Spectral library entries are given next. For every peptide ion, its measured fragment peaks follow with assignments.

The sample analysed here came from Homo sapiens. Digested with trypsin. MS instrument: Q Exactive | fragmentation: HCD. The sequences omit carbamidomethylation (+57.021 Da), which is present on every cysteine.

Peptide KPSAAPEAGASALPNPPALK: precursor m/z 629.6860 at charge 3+
peak_mz = 130.086; intensity = 21; label = y1-NH3
peak_mz = 130.106; intensity = 9
peak_mz = 136.076; intensity = 65
peak_mz = 147.113; intensity = 42; label = y1
peak_mz = 175.119; intensity = 27
peak_mz = 185.129; intensity = 12
peak_mz = 187.108; intensity = 10
peak_mz = 195.088; intensity = 21
peak_mz = 198.088; intensity = 12
peak_mz = 199.145; intensity = 10
peak_mz = 201.123; intensity = 22
peak_mz = 207.113; intensity = 15
peak_mz = 212.103; intensity = 28
peak_mz = 212.139; intensity = 12
peak_mz = 227.103; intensity = 14
peak_mz = 229.119; intensity = 19
peak_mz = 230.150; intensity = 18
peak_mz = 235.107; intensity = 11
peak_mz = 237.135; intensity = 13
peak_mz = 251.103; intensity = 10
peak_mz = 253.094; intensity = 20
peak_mz = 263.102; intensity = 10
peak_mz = 266.150; intensity = 15; label = internal PPA
peak_mz = 283.145; intensity = 9
peak_mz = 290.173; intensity = 10
peak_mz = 298.140; intensity = 18; label = internal APE
peak_mz = 310.176; intensity = 29
peak_mz = 327.167; intensity = 12; label = internal PSAA
peak_mz = 344.146; intensity = 12
peak_mz = 345.177; intensity = 15
peak_mz = 352.162; intensity = 9
peak_mz = 355.120; intensity = 16
peak_mz = 358.163; intensity = 14
peak_mz = 379.236; intensity = 16; label = internal PPAL
peak_mz = 397.247; intensity = 12
peak_mz = 428.289; intensity = 14; label = y4
peak_mz = 436.190; intensity = 28
peak_mz = 451.731; intensity = 13
peak_mz = 455.263; intensity = 15; label = b5
peak_mz = 457.244; intensity = 29
peak_mz = 471.234; intensity = 10
peak_mz = 473.191; intensity = 31
peak_mz = 489.924; intensity = 12
peak_mz = 507.332; intensity = 9
peak_mz = 525.340; intensity = 100; label = y5
peak_mz = 544.268; intensity = 9
peak_mz = 556.312; intensity = 12
peak_mz = 572.260; intensity = 16
peak_mz = 579.337; intensity = 22
peak_mz = 639.386; intensity = 15; label = y6
peak_mz = 665.849; intensity = 20
peak_mz = 671.345; intensity = 10
peak_mz = 681.356; intensity = 23; label = b7
peak_mz = 694.366; intensity = 18
peak_mz = 736.436; intensity = 54; label = y7
peak_mz = 752.392; intensity = 17; label = b8
peak_mz = 765.404; intensity = 30
peak_mz = 801.390; intensity = 10
peak_mz = 809.420; intensity = 30; label = b9
peak_mz = 902.453; intensity = 24
peak_mz = 913.463; intensity = 9
peak_mz = 949.479; intensity = 15; label = b11-H2O
peak_mz = 1028.496; intensity = 32
peak_mz = 1038.524; intensity = 14; label = b12
Match confidence: 99%